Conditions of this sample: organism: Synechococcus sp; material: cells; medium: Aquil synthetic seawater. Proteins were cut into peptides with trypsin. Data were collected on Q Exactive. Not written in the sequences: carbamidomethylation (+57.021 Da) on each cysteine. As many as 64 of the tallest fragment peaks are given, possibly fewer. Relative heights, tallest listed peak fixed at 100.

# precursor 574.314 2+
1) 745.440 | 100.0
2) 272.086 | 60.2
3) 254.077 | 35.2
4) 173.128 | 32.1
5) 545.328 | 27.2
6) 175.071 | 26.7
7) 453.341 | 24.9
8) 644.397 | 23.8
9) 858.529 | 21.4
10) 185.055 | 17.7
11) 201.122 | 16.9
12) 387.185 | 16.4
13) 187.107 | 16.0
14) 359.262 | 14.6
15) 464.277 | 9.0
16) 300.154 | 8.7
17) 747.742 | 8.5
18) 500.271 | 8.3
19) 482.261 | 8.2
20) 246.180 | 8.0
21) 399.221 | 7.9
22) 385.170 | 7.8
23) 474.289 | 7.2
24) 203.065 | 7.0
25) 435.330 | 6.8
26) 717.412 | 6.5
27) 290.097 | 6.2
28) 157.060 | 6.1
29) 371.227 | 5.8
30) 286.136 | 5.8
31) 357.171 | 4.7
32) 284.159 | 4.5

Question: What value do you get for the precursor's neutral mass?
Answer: It is 1146.613 Da, since (m/z − 1.00728) × 2 gives that value.

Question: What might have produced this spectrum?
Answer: DSSITVADLVK, 99%

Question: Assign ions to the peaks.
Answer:
y(2): 246.180
y(3): 359.262
y(4): 474.289
y(5): 545.328
y(6): 644.397
y(7): 745.440
y(8): 858.529
b(2): 203.065
b(3): 290.097
y(9)-H2O++: 464.277
b(2)-H2O: 185.055
b(3)-H2O: 272.086
b(4)-H2O: 385.170
a(2): 175.071
internal-SI-CO: 173.128
internal-SI: 201.122
internal-VAD: 286.136
internal-ADL: 300.154
internal-TVAD: 387.185
internal-VADL: 399.221

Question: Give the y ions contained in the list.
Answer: y2, y3, y4, y5, y6, y7 and y8.

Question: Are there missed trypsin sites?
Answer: None were missed.

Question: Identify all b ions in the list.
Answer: b2 and b3.